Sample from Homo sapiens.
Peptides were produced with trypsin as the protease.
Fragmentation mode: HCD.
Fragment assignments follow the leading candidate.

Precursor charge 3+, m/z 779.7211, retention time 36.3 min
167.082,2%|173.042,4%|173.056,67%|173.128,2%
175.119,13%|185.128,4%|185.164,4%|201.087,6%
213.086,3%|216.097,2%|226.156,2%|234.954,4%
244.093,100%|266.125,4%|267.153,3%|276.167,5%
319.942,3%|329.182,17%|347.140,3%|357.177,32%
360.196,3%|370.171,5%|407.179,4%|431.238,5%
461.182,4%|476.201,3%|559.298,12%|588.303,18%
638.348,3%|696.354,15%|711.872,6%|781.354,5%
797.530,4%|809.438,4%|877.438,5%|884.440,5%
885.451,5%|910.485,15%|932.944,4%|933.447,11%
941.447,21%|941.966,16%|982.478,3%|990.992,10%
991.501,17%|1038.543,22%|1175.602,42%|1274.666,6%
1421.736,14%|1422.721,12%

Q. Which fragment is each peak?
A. 175.119 = y1 +R; 360.196 = y3 +NA; 431.238 = y4 +A; 559.298 = y5 +Q; 696.354 = y6 +H; 809.438 = y7 +L; 910.485 = y8 +T; 1038.543 = y9 +Q; 1175.602 = y10 +H; 588.303 = y10++; 1274.666 = y11 +V; 1421.736 = y12 +F; 884.440 = y15++ +SC[+57.0215]V; 990.992 = y17++ +VN; 173.056 = b1 +[+43.0058]-E; 244.093 = b2 +A; 357.177 = b3 +I; 932.944 = y16-NH3++; 982.478 = y17-NH3++; 216.097 = a2; 329.182 = a3; 185.128 = int(AI); 266.125 = int(HQ); 347.140 = int(SC[+57.0215]V); 461.182 = int(VNSC[+57.0215]); 991.501 = y17++ isotope

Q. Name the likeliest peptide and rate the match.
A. [+43.0058]-EAIVNSC[+57.0215]VFVHQTLHQANAR (confidence 99%)

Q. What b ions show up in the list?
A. b1, b2 and b3.